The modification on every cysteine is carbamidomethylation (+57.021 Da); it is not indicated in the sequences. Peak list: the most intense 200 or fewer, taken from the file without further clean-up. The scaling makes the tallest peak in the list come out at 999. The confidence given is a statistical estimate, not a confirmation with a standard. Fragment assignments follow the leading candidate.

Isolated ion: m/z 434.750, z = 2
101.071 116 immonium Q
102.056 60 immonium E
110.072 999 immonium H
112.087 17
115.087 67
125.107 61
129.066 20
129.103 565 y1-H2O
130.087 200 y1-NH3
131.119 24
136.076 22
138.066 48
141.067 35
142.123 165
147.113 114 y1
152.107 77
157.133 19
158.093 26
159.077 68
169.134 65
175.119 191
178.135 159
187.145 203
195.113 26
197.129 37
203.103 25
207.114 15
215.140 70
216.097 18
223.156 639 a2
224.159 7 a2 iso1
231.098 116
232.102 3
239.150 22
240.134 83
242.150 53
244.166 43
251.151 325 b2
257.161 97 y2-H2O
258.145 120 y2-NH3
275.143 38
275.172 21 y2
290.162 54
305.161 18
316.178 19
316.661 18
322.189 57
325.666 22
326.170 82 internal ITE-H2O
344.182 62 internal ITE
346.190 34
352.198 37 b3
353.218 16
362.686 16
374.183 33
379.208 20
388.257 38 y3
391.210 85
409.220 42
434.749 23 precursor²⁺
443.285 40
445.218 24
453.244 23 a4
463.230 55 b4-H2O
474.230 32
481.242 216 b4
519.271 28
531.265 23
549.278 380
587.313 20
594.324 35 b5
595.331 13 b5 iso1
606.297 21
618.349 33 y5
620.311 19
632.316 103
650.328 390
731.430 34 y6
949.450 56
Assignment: HITELQK (99%)
Modifications: none | Calculated mass: 867.4814 Da | Matched intensity: 54% | From protein: ClbS/DfsB family four-helix bundle protein (HMPREF9195_00125, A0AA87NSX0) | Position in protein: 86-92 | Order not shown by the fragments: none

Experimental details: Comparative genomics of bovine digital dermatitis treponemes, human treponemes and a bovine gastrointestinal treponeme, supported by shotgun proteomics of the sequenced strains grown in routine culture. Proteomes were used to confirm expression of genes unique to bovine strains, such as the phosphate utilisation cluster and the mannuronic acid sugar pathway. Experimental condition: material: cell pellet. Proteolysis was carried out with trypsin. Spectra from Q Exactive.